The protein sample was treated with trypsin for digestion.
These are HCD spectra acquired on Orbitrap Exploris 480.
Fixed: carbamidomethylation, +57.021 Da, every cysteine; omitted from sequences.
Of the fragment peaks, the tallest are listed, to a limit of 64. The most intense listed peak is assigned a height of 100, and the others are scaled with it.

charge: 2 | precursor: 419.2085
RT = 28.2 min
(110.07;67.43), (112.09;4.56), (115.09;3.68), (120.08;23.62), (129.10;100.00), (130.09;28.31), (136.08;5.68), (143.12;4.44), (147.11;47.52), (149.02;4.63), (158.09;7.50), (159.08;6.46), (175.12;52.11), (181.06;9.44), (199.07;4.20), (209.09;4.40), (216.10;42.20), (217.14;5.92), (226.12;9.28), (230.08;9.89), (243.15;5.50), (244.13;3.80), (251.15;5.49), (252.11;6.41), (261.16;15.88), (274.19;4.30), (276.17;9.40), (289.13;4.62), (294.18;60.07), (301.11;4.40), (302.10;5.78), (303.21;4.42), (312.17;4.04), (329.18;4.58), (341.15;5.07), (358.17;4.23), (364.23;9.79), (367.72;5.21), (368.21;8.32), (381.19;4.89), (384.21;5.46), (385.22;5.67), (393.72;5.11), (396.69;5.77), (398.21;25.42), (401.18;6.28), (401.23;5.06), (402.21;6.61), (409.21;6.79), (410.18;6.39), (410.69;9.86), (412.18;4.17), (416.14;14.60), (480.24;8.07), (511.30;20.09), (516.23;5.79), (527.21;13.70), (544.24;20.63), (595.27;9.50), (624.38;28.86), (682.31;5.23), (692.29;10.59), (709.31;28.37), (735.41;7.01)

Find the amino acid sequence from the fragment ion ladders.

Precursor m/z 419.2085, charge 2+, neutral mass 836.402 Da.

In the y series, reading runs from the C-terminus and begins at water plus a proton (19.018):
y1 147.11: +128.09 = K
y2 294.18: +147.07 = F
y3 409.21: +115.03 = D
y4 480.24: +71.03 = A
y5 595.27: +115.03 = D
y6 709.31: +114.04 = N
From the last y ion to the intact peptide (MH+): 128.10 = K

b series from the N-terminal end, starting value H+ (1.007):
b2 243.15: +242.14 = a gap that may be E + L/I, or K + N (this step gives no order)
b3 358.17: +115.02 = D
b? 544.24: +186.07 = a gap that may be W, or A + D, or E + G (this step gives no order)
MH+ less water exceeds the last b ion by 275.16, corresponding to a gap that may be F + K (this step gives no order)

With a calculated mass of 836.403 Da, KNDADFK is the matched peptide.

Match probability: 0.99
Fragment annotation: y1 at 147.11 | y2 at 294.18 | y3 at 409.21 | y4 at 480.24 | y5 at 595.27 | y6 at 709.31 | b2 at 243.15 | b3 at 358.17 | b5 at 544.24 | y1-H2O at 129.10 | y1-NH3 at 130.09 | y2-H2O at 276.17 | y5-H2O 2+ at 289.13 | y6-NH3 at 692.29 | b2-NH3 at 226.12 | b3-NH3 at 341.15 | b4-NH3 at 412.18 | b5-NH3 at 527.21 | p-NH3 2+ at 410.69 | int(NDA) at 301.11 | int(DAD) at 302.10 | int(NDAD) at 416.14 | immonium F at 120.08